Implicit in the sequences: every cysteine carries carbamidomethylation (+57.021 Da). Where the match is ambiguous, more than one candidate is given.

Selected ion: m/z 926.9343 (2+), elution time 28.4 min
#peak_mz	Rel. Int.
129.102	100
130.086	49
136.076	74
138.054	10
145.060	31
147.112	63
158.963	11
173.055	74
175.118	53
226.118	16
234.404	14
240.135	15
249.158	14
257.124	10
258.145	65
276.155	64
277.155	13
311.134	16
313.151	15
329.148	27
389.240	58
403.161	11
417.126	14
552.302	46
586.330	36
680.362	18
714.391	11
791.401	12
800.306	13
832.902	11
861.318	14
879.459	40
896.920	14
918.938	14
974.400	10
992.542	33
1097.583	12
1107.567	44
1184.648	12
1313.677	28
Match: [Carbamyl]-EEDSNKDLAQQYLEK
How sure: 99%
Modified residues: carbamylation on the N-terminus
Error: +2.9 ppm
Explained intensity: 71%
Bonds covered: 10 of 14
Taxon: Homo sapiens
Observed mass: 1851.854 Da
Order not fixed by the main ion series: E2-D3, S4-K6, A9-Q10
Assignments: {"129.102": "y1-H2O", "130.086": "y1-NH3", "136.076": "imm Y", "145.060": "a1", "147.112": "y1", "173.055": "b1", "249.158": "YL-CO internal", "257.124": "QQ internal", "258.145": "y2-H2O", "276.155": "y2", "277.155": "YL internal", "389.240": "y3", "417.126": "b3", "552.302": "y4", "680.362": "y5", "791.401": "y6-NH3", "861.318": "b7", "879.459": "y7", "974.400": "b8", "992.542": "y8", "1107.567": "y9"}

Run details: Sample source (organism): Homo sapiens. Conditions of this sample: material: lung tissue; clinical group: lung squamous cell carcinoma tumor; method: label-free LC-MS/MS, Q Exactive, basic reversed-phase fractionation; fraction: bRPLC fraction 11. The protease used was trypsin. Precursors were fragmented using HCD.